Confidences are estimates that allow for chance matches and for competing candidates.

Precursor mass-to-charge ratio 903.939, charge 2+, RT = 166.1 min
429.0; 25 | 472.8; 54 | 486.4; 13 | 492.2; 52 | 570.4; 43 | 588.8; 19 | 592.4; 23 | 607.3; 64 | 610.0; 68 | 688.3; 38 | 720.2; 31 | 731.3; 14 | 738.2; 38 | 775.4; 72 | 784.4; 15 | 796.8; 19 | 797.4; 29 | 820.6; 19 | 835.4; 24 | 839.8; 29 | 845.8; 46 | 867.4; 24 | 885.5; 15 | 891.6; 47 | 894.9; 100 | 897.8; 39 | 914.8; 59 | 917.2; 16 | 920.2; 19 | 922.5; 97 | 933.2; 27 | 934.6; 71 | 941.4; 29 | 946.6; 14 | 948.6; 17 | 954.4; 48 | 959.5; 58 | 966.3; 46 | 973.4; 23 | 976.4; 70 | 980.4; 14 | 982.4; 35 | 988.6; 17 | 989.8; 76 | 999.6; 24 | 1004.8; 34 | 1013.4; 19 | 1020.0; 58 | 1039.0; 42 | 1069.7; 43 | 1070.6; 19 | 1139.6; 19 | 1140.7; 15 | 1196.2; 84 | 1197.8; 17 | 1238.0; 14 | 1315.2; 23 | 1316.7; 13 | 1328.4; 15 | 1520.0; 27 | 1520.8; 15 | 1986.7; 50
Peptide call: LTYTMGAFSDLDFGLR
Match confidence: 0.99
Mods: none
Cleavages seen: 8 of 15
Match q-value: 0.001
Precursor neutral mass: 1805.863 Da
Stretches of unproven order: L1-T2, Y3-T4, G6-A7, D10-L11, F13-R16
Fragment matches: y4 = 492.2, y5 +D = 607.3, y7 +DL = 835.4, y8 +S = 922.5, y9 +F = 1069.7, y11 +GA = 1197.8, y12 +M = 1328.4, y14(2+) +YT = 796.8, b5 = 610.0, b7 +GA = 738.2, b8 +F = 885.5, b5-H2O = 592.4, b8-H2O = 867.4, b9-H2O = 954.4, y6 or b7-H2O = 720.2, precursor-H2O(2+) = 894.9, y9 iso1 = 1070.6

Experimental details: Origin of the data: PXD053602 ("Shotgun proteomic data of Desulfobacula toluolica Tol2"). Organism: Desulfobacula toluolica Tol2. Experimental condition: strain: Tol2; material: cells. Digestion was done with trypsin. Mass spectrometer: Bruker Daltonics amaZon series. MS2 resolution: low (0.5 m/z tolerance).